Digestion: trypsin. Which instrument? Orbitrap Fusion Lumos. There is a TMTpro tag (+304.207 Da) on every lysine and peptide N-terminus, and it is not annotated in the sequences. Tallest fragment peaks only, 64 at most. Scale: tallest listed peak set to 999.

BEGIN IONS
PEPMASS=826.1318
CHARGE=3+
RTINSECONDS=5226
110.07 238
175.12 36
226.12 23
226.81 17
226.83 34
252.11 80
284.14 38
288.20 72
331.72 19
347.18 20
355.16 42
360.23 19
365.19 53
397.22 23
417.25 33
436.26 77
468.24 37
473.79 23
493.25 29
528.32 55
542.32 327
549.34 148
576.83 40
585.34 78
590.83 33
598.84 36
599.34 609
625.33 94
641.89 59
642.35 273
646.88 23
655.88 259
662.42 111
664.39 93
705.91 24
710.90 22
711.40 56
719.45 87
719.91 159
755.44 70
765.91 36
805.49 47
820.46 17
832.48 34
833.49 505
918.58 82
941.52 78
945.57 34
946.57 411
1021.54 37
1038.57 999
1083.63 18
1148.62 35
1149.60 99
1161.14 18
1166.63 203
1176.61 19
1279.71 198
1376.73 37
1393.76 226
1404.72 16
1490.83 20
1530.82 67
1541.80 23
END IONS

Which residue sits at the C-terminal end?
Arginine, written R.

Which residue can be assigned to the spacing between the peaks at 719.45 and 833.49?
Observed difference: 114.04. Matching residue: asparagine (N). Residue mass: 114.04.

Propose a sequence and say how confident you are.
MIIGNIHNLQPWLPQELR 99%

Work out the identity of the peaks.
y8 = 1038.57; b8²⁺ = 599.34; b5 = 833.49; b6 = 946.57; b7²⁺ = 542.32; y5 = 642.35; b9²⁺ = 655.88; Imm-H = 110.07; y11 = 1393.76; y9 = 1166.63; y10 = 1279.71; b10²⁺ = 719.91; b2 = 549.34; b3 = 662.42; y9-NH3 = 1149.60; y5-NH3 = 625.33; b4 = 719.45; a6 = 918.58; internal HN = 252.11; y7 = 941.52; b1 = 436.26; y2 = 288.20; y6 = 755.44; y12 = 1530.82; b10-NH3²⁺ = 711.40; internal NIH = 365.19; a5 = 805.49; internal PQE = 355.16; internal PW = 284.14; y8-NH3 = 1021.54; y11-NH3 = 1376.73; internal LPQE = 468.24; y12²⁺ = 765.91; y1 = 175.12; y9-H2O = 1148.62; y3 = 417.25; b8-NH3²⁺ = 590.83; internal HNLQ = 493.25; internal QP = 226.12; internal PWL = 397.22; b9-H2O²⁺ = 646.88; b10-H2O²⁺ = 710.90; b7 = 1083.63; prec-NH3³⁺ = 820.46

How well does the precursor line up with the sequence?
Taking 826.1321 as the calculated m/z, the error equals -0.4 ppm.